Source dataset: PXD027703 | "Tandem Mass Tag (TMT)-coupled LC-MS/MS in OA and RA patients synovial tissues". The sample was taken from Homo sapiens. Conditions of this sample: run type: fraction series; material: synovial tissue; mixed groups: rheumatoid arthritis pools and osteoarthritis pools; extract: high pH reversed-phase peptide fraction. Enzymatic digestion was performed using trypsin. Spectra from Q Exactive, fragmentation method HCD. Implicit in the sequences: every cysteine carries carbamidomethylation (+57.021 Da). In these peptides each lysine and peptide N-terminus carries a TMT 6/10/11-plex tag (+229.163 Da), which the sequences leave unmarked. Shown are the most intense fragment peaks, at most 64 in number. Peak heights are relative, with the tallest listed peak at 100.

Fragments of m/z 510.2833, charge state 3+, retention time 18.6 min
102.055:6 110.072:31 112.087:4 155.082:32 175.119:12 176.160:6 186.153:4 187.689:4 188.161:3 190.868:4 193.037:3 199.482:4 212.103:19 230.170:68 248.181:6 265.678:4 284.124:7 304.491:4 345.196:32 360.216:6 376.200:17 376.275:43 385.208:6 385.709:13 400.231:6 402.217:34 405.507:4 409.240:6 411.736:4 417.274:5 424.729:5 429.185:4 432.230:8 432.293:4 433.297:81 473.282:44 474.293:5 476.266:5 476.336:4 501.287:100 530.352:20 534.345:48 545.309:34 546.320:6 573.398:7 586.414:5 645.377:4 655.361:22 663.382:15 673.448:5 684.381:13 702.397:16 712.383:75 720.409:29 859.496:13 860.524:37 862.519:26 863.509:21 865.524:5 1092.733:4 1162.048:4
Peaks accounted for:
501.287 b3
433.297 y2
712.383 b6
230.170 intact tag
534.345 y3
376.275 y1
402.217 b2
155.082 internal PG
345.196 b1
720.409 y5
655.361 b5
212.103 internal PGG
702.397 y5-H2O
663.382 y4
284.124 internal PGE
102.055 immonium E
400.231 y6-H2O^2
645.377 y4-H2O
Suggested sequence: DGVPGGPGETGK (99%)
Modifications: only the fixed ones | Monoisotopic mass: 1527.8299 Da | Mass error: -1.2 ppm | Cleavages seen: 10 of 11 | Protein match: Collagen alpha-3(VI) chain (COL6A3, P12111) | Location: 2185-2196 | Species: Homo sapiens | Neutral mass: 1527.828 Da | Stretches of unproven order: P4-G5